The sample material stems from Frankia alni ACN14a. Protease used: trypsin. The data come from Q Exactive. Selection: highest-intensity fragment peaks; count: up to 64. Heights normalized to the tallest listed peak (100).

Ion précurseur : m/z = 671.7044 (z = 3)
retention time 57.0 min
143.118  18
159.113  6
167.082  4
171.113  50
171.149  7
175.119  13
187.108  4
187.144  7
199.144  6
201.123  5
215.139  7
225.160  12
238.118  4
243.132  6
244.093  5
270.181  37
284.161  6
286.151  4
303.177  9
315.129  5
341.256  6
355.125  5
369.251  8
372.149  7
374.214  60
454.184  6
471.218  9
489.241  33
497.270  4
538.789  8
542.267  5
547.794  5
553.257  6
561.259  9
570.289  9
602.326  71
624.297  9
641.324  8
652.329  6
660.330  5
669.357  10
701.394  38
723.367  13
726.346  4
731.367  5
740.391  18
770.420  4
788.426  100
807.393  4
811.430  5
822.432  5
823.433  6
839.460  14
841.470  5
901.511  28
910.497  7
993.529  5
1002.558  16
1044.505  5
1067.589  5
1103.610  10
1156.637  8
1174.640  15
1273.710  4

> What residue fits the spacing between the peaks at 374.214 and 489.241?
That is a gap of 115.027, so it matches aspartate (D) (residue mass 115.027).

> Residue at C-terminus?
Arginine, R.

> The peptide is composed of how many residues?
It has 21 residues.

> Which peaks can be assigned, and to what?
175.12 y1, 303.18 y3, 374.21 y4, 489.24 y5, 602.33 y6, 701.39 y7, 788.43 y8, 901.51 y9, 1002.56 y10, 1103.61 y11, 1174.64 y12, 1273.71 y13, 171.11 b2, 270.18 b3, 369.25 b4, 669.36 b7, 740.39 b8, 839.46 b9, 910.50 b10, 286.15 y3-NH3, 770.42 y8-H2O, 1156.64 y12-H2O, 652.33 b7-NH3, 723.37 b8-NH3, 822.43 b9-NH3, 993.53 b11-H2O, 143.12 a2, 341.26 a4, 159.11 internal SV-CO, 171.15 internal VV-CO, 187.11 internal SV, 187.14 internal TL-CO, 199.14 internal VV, 201.12 internal LS, 215.14 internal TL, 244.09 internal NE, 315.13 internal NEA, 372.15 internal GNEA, 823.43 b9-NH3+i

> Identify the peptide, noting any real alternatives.
VAVVGNEAVATTLSVIDAGAR 0.99
Apparently also in the isolation window: IELVEALTVGQQAVGEAER [z=3] - 243.13 b2, 561.26 y5, 660.33 y6, 731.37 y7, 1044.51 y10